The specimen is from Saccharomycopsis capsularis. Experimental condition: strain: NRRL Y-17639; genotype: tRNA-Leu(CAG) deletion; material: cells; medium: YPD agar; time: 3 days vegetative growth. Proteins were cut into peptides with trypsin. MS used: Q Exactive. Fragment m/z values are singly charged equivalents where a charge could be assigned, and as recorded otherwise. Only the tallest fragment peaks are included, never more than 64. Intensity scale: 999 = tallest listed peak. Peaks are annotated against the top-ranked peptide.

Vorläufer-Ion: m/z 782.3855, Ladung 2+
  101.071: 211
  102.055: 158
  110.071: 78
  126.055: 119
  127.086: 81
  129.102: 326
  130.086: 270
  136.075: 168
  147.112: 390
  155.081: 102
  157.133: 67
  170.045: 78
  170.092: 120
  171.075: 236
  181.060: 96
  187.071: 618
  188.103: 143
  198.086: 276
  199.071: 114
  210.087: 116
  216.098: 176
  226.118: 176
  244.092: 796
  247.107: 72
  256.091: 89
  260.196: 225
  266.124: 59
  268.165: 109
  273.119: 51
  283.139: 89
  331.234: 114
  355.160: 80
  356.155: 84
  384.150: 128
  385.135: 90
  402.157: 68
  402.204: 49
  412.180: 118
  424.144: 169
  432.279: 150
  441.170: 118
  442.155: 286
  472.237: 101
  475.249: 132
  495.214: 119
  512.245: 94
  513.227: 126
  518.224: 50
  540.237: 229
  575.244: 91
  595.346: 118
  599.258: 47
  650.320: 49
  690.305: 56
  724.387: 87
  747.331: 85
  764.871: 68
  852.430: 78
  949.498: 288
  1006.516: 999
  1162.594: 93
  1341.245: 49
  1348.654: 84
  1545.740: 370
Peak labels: nothing assigned
Putative peptide: no reliable match
Precursor neutral mass: 1562.756 Da